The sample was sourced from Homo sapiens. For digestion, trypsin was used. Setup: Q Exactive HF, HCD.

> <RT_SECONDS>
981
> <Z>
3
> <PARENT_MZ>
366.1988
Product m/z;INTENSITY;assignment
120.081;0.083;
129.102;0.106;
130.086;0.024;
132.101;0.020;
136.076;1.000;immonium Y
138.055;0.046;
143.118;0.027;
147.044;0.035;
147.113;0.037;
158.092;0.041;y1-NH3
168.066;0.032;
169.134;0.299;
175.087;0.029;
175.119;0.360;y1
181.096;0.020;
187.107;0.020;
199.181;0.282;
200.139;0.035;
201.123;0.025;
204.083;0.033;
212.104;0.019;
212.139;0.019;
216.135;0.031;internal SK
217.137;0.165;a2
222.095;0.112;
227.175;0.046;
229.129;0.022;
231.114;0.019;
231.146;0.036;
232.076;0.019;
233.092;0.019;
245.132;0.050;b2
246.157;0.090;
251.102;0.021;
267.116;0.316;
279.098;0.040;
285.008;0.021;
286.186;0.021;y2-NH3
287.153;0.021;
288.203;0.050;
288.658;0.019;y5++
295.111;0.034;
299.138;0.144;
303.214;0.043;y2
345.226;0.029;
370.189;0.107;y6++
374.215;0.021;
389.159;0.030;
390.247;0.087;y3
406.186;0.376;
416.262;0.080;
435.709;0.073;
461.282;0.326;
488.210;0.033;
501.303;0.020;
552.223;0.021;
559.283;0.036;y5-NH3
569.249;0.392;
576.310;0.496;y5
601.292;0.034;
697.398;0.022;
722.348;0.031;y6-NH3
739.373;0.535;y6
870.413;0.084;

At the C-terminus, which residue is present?
Arginine (R).

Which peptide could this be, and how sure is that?
1) LMIYEGSKR - 99%